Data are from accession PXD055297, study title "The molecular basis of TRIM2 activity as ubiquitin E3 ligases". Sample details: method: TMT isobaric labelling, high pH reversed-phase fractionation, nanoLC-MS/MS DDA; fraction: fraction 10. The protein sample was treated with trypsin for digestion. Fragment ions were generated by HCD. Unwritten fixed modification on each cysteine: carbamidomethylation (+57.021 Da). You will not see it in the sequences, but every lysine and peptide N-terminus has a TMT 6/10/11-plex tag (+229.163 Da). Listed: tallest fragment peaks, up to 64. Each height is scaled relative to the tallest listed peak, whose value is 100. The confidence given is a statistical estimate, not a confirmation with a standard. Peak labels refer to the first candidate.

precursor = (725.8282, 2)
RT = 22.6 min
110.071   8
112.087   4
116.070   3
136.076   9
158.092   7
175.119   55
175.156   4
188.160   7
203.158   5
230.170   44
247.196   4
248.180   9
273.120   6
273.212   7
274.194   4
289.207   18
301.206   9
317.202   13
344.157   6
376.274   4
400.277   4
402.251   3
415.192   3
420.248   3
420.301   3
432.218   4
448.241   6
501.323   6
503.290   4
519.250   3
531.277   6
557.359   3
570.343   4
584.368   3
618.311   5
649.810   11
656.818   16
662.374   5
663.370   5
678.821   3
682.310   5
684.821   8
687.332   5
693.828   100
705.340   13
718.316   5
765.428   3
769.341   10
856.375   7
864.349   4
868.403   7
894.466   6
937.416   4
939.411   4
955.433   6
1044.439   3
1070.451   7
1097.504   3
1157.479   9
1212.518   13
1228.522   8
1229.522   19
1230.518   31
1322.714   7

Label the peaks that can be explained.
175.119 (y1 +R), 432.218 (y4 +AAD), 519.250 (y5 +S), 856.375 (y8 +SSY), 317.202 (b1 +S), 448.241 (b2 +M), 682.310 (b4 +M[Oxidation]S), 769.341 (b5 +S), 158.092 (y1-NH3), 273.120 (y2-NH3), 344.157 (y3-NH3), 415.192 (y4-NH3), 939.411 (y9-CH4SO), 1070.451 (y10-CH4SO), 531.277 (b3-CH4SO), 618.311 (b4-CH4SO), 705.340 (b5-CH4SO), 868.403 (b6-CH4SO), 955.433 (b7-CH4SO), 1097.504 (b9-CH4SO), 289.207 (a1), 420.248 (a2), 693.828 (prec-CH4SO^2+), 112.087 (imm R-NH3), 136.076 (imm Y), 230.170 (tag ion)

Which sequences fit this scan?
#1 SMM[Oxidation]SSYSAADR [very likely]

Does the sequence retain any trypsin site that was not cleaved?
Zero missed sites.

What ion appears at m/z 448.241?
m/z 448.241 = b2; the first 2 residues (SM), charge 1+.

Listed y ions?
y1, y4, y5 and y8.